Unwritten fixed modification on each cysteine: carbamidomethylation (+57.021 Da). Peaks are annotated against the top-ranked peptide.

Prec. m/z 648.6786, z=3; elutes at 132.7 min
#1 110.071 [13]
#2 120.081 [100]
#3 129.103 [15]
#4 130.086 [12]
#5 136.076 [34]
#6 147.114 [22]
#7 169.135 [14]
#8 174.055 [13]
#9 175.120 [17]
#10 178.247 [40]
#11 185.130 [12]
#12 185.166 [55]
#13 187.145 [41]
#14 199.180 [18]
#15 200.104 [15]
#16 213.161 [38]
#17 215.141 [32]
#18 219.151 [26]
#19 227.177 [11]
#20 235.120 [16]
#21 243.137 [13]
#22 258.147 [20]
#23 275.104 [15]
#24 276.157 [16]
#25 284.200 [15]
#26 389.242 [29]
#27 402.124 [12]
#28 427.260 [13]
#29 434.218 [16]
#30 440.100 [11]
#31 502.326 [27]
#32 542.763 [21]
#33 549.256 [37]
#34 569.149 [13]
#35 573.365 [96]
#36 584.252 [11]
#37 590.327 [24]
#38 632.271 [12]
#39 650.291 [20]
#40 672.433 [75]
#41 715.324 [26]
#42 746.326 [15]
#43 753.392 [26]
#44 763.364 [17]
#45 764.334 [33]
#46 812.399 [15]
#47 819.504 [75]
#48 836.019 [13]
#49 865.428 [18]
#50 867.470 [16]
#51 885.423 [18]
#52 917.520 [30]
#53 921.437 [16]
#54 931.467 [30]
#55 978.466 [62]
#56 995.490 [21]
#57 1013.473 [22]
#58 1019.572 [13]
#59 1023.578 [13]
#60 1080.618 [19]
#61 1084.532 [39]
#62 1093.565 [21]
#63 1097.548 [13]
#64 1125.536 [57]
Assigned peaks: {"110.07": "immonium H", "120.08": "immonium F", "129.10": "y1-H2O", "130.09": "y1-NH3", "147.11": "y1", "185.13": "internal-AL", "187.15": "a2", "199.18": "internal-LI-CO", "200.10": "internal-AQ", "215.14": "b2", "227.18": "internal-LI", "235.12": "internal-PH", "243.14": "internal-IE", "258.15": "y2-H2O", "276.16": "y2", "284.20": "a3", "389.24": "y3", "427.26": "internal-ALIE", "434.22": "internal-PHAQ", "502.33": "y4", "573.37": "y5", "650.29": "internal-PHAQDT", "672.43": "y6", "819.50": "y7", "921.44": "b9", "978.47": "b10", "1080.62": "y10", "1097.55": "a11", "1125.54": "b11"}
Proposed peptide: ITPHAQDTGGFFVALIEK
Assignment confidence: confident
Mods: none | Chemical formula: C90H138N22O26 | Monoisotopic mass: 1943.0153 Da | Precursor mass error: -0.7 ppm | Intensity explained: 53% | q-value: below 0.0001 | Source protein: tRNA (cytosine(34)-C(5))-methyltransferase (nsun-2, Q9BL15) | Location: 401-418 | Organism: Caenorhabditis elegans

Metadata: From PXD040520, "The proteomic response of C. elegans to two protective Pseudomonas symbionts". Sample origin: Caenorhabditis elegans. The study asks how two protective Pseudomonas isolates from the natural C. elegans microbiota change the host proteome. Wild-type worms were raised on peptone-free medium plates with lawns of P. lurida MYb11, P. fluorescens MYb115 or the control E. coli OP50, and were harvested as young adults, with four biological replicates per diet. Sample conditions: material: whole body; genotype: wild type; treatment: Pseudomonas lurida MYb11; time: 12 h post L4 (young adult); medium: peptone-free medium plates. Protease: trypsin. Setup: Orbitrap Fusion Lumos, HCD.